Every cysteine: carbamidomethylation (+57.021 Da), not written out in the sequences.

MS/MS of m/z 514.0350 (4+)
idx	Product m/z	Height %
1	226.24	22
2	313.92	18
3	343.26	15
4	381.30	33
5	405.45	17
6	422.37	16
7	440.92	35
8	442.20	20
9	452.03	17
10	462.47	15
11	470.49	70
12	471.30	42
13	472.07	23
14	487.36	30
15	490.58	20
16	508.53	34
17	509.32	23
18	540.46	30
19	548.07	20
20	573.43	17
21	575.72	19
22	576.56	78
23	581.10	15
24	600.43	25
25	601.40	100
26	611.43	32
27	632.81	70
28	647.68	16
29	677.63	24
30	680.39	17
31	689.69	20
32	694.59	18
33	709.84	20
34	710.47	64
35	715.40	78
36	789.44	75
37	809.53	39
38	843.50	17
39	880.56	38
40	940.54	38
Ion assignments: {"313.92": "b6++", "405.45": "y8++", "422.37": "y13+++", "440.92": "y9++", "452.03": "b8++", "490.58": "y10++", "540.46": "y5+", "548.07": "y11++", "576.56": "y12++", "611.43": "y6+", "632.81": "y13++", "710.47": "y7+", "789.44": "b7+", "809.53": "y8+", "880.56": "y9+"}
Best hit: GVDRTPYLGDVAVVAHAGKK
Match confidence: confident, 99%
PTMs: none
Theoretical neutral mass: 2052.1116 Da
Bond coverage: 10 of 19
From protein: Dihydropyrimidinase-related protein 5 isoform X1 (DPYSL5, A0ABM5F8S4)
Residues: 490-509
Protein's organism: Pogona vitticeps
Precursor neutral mass: 2052.111 Da
Order not fixed by the main ion series: G1-P6, H16-K20

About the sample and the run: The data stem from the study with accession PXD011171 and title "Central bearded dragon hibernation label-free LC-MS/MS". Material from Pogona vitticeps was analysed. The study profiles transcriptome and proteome changes across the hibernation season in a reptile, the central bearded dragon. Brain, heart and skeletal muscle were taken from three male animals per time point; proteomics compared late hibernation with 2 months post-arousal using label-free quantification. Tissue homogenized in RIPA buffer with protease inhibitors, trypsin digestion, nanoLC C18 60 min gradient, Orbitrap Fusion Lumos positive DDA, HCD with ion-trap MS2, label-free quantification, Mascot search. Digestion protease: trypsin. Measurements were performed with Orbitrap Fusion Lumos as the instrument. Fragments were measured at unit resolution, so match them within 0.5 m/z.